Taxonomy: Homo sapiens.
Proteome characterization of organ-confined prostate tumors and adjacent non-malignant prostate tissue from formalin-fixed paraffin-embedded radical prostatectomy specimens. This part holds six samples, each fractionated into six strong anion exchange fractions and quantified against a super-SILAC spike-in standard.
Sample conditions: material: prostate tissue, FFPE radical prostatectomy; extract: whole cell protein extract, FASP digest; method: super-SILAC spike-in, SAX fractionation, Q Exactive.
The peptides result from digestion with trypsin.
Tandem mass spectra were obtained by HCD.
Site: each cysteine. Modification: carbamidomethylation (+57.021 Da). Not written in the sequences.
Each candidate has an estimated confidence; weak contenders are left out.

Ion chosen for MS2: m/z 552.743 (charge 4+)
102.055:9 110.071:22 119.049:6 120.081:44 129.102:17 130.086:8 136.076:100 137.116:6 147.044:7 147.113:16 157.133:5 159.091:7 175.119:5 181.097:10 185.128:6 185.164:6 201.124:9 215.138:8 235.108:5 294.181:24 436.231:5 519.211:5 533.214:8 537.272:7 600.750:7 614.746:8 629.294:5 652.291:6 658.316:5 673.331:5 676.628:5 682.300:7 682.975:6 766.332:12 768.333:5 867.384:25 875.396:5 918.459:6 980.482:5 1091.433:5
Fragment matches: [(147.113, "y(1) +K"), (294.181, "y(2) +F"), (537.272, "y(4) +QD"), (652.291, "y(5) +N(+0.98)"), (766.332, "y(6) +N"), (867.384, "y(7) +T"), (980.482, "y(8) +I"), (673.331, "y(11) 2+ +LDH"), (682.300, "y(16) 3+"), (1091.433, "b(8)"), (614.746, "b(9) 2+ +H"), (129.102, "y(1)-H2O"), (130.086, "y(1)-NH3"), (215.138, "int IT"), (102.055, "E immonium"), (110.071, "H immonium"), (120.081, "F immonium"), (136.076, "Y immonium")]
Best candidate: YCCEHLLDHITNN(+0.98)QDFK
Match probability: 0.80
Alternative assignments: YCCEHLLDHITNNQ(+0.98)DFK (confidence 0.15); YCCEHLLDHITN(+0.98)NQDFK (confidence 0.05)
From protein: Protein phosphatase 1A (PPM1A, P35813)
Taxon: Homo sapiens
Precursor neutral mass: 2206.943 Da